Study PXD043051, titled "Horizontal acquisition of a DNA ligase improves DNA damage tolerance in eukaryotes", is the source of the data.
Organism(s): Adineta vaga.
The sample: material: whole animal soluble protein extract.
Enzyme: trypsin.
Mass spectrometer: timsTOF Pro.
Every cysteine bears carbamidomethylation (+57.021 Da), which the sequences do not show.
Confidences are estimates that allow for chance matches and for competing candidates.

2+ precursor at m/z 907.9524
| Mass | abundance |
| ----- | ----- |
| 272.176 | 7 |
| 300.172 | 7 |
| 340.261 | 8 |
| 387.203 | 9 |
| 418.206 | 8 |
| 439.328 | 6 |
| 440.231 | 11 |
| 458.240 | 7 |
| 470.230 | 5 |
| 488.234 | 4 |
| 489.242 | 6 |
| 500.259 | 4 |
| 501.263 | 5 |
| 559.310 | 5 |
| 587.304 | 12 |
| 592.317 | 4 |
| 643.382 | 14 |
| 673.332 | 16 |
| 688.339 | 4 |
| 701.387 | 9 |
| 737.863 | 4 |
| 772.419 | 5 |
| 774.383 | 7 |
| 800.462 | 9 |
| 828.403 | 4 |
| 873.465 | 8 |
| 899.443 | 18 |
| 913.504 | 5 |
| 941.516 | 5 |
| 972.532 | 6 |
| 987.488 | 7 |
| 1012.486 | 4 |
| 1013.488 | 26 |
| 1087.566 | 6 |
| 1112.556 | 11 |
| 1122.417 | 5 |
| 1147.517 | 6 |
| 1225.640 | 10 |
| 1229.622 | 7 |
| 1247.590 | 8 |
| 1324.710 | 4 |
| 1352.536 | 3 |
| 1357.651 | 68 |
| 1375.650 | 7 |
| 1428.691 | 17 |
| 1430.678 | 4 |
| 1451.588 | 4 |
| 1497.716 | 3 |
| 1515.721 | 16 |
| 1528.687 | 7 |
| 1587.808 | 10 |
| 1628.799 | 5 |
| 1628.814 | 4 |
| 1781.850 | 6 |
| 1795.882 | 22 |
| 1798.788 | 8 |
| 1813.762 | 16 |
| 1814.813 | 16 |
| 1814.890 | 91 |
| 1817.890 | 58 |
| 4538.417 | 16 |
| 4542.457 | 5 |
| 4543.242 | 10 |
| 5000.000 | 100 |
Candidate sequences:
1) WLSAPLCNVNEINER | 99%
Intensity explained: 36%; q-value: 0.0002; Measured neutral mass: 1813.890 Da
Fragment annotation: y3 +NER at 418.206, y6 +NEI at 774.383, y8 +NV at 987.488, y9 +C at 1147.517, y11 +PL at 1357.651, y12 +A at 1428.691, y13 +S at 1515.721, y14 +L at 1628.799, b2 +WL at 300.172, b3 +S at 387.203, b4 +A at 458.240, b7 +PLC at 828.403, y13-H2O at 1497.716, b4-H2O at 440.231, a2 at 272.176, prec-NH3^2+ at 899.443, prec at 1814.890